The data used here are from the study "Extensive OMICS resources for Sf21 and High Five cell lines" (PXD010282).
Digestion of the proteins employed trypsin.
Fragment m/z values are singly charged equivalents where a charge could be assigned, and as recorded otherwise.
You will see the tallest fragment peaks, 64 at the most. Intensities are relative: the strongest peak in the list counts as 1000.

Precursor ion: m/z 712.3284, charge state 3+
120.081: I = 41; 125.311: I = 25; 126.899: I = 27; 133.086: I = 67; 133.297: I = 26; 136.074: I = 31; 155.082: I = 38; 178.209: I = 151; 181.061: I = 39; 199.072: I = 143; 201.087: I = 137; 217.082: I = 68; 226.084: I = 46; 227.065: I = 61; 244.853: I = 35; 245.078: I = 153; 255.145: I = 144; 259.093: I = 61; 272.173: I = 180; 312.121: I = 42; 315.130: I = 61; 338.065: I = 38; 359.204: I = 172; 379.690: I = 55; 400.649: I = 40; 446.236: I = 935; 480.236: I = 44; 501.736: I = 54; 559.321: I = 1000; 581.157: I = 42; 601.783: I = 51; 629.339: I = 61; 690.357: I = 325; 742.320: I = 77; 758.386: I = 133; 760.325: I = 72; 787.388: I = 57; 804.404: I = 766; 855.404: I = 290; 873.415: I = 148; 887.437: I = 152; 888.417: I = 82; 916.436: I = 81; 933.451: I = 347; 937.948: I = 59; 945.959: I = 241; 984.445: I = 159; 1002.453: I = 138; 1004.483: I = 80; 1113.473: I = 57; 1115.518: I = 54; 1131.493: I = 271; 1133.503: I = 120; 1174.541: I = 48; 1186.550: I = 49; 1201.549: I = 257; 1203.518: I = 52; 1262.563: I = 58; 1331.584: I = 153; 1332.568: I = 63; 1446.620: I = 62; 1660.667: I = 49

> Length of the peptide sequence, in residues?
Residue count: 18.

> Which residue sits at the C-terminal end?
Arginine, i.e. R.

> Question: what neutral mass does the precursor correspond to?
2133.963 Da, the result of (m/z minus 1.00728) times 3.

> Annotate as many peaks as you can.
272.173 -> y2, 359.204 -> y3, 446.236 -> y4, 559.321 -> y5, 690.357 -> y6, 804.404 -> y7, 933.451 -> y8, 1004.483 -> y9, 1133.503 -> y10, 1262.563 -> y11, 945.959 -> y16++, 245.078 -> b2, 760.325 -> b6, 873.415 -> b7, 1002.453 -> b8, 501.736 -> b8++, 1131.493 -> b9, 1331.584 -> b11, 255.145 -> y2-NH3, 787.388 -> y7-NH3, 916.436 -> y8-NH3, 1115.518 -> y10-H2O, 888.417 -> y15-H2O++, 227.065 -> b2-H2O, 742.320 -> b6-H2O, 855.404 -> b7-H2O, 984.445 -> b8-H2O, 1113.473 -> b9-H2O, 217.082 -> a2, 201.087 -> EA internal, 259.093 -> EE internal, 315.130 -> AEN internal, 629.339 -> PDRFI internal, 758.386 -> PDRFIE internal, 120.081 -> immonium F

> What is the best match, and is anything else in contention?
EDPDRFIEEAENMLSSPR [0.99]

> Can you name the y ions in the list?
y2, y3, y4, y5, y6, y7, y8, y9, y10, y11 and y16.

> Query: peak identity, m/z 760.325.
You are looking at b6 at m/z 760.325, which corresponds to the first 6 residues (EDPDRF), charge 1+.

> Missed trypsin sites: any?
The count is 1, after R5.